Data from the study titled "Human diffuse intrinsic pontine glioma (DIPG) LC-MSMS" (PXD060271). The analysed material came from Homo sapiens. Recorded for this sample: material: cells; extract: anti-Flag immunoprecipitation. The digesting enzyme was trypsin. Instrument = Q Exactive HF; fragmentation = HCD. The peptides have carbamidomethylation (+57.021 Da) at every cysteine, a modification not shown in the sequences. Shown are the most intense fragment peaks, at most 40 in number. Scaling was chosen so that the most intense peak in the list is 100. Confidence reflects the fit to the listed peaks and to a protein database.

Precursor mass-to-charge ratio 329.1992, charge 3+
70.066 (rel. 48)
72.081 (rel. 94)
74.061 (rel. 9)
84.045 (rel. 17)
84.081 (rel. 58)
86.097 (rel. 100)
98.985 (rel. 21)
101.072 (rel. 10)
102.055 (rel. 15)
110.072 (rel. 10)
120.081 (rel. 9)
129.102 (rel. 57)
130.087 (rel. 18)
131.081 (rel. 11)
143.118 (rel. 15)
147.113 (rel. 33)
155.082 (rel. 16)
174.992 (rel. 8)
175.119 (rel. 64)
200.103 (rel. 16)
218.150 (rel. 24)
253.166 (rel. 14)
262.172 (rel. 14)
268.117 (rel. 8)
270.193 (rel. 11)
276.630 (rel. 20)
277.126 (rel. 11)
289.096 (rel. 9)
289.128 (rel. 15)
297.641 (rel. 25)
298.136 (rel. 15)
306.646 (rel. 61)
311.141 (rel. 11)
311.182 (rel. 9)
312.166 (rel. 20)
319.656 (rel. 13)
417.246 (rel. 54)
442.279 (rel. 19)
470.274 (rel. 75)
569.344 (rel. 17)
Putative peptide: LRAEVAQAK
Posterior probability: 0.99
Other contenders: none
Error: +4.2 ppm; Protein match: Activator of basal transcription 1 (ABT1, Q9ULW3); Taxon: Homo sapiens
Peak annotations: 72.08 = Imm-V | 74.06 = y1^2 | 84.05 = Imm-E-H2O | 84.08 = Imm-K-NH3 | 86.10 = Imm-L/I | 101.07 = Imm-Q | 102.06 = Imm-E | 129.10 = y1-H2O | 130.09 = y1-NH3 | 147.11 = y1 | 200.10 = AQ internal | 218.15 = y2 | 253.17 = b2-NH3 | 270.19 = b2 | 417.25 = y4 | 442.28 = a4 | 470.27 = b4 | 569.34 = b5